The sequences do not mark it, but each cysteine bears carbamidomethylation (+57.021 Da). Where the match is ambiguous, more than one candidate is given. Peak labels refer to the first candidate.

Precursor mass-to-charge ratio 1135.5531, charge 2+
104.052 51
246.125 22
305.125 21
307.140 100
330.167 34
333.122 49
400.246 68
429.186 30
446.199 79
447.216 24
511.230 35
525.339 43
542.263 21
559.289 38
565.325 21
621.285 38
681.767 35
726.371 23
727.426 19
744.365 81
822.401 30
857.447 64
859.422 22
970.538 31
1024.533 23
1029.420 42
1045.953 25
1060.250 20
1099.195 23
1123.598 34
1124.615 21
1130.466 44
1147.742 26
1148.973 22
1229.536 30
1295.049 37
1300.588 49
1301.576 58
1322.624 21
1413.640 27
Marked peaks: y2 = 307.14, y4 = 511.23, y9 = 1029.42, y10 = 1130.47, y11 = 1229.54, y12 = 1300.59, y13 = 1413.64, b3 = 333.12, b4 = 446.20, b5 = 559.29, b7 = 744.37, b8 = 857.45, b9 = 970.54, b5-NH3 = 542.26, b10-NH3 = 1024.53, b11-NH3 = 1123.60, a3 = 305.13, Imm-M = 104.05
Proposed peptides:
  NSMLIANLLAVTGGCLMGFCK (confidence 0.99)
PTMs: only the fixed ones | Calculated monoisotopic mass: 2269.1091 Da | Intensity explained: 55% | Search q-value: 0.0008 | From protein: Solute carrier family 2, facilitated glucose transporter member 3 (SLC2A3, A0A9L0RYT5) | Organism: Equus caballus | Measured neutral mass: 2269.092 Da

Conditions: Sampled organism(s): Equus caballus. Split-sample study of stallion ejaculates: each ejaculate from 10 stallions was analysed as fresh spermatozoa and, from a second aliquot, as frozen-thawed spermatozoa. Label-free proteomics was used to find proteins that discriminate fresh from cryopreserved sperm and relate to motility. Experimental condition: material: spermatozoa; method: reversed-phase UHPLC, positive ESI, Q-TOF, auto MS/MS, label-free. Proteins were digested with trypsin. MS2 fragmentation method: CID.